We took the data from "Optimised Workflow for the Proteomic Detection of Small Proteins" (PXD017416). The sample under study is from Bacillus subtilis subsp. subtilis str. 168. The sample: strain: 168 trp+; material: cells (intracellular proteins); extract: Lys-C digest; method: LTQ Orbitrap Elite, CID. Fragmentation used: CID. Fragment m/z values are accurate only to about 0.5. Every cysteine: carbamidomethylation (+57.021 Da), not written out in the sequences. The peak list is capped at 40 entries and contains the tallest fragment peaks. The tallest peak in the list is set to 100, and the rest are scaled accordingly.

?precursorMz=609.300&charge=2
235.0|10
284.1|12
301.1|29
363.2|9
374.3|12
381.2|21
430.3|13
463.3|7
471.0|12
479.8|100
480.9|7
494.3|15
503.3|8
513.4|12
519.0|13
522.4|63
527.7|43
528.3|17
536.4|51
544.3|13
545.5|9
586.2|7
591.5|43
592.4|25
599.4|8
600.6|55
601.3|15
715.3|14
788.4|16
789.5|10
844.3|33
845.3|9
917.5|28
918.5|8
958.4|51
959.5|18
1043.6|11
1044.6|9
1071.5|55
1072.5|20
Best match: YHEREENIK (secure, 99%)
Theoretical neutral mass: 1216.5836 Da | Matched intensity: 64% | Bonds covered: 8 of 8 | Source protein: Protein YwqI (ywqI, P96721) | Residues: 44-52 | Protein's organism: Bacillus subtilis | Neutral mass: 1216.585 Da
Fragment annotation: 301.1 -> b2 | 374.3 -> y3 | 430.3 -> b3 | 479.8 -> b7^2 | 503.3 -> y4 | 527.7 -> y8^2 | 536.4 -> b8^2 | 586.2 -> b4 | 600.6 -> precursor-18^2 | 715.3 -> b5 | 788.4 -> y6 | 789.5 -> y6 iso1 | 844.3 -> b6 | 845.3 -> b6 iso1 | 917.5 -> y7 | 918.5 -> y7 iso1 | 958.4 -> b7 | 959.5 -> b7 iso1 | 1071.5 -> b8 | 1072.5 -> b8 iso1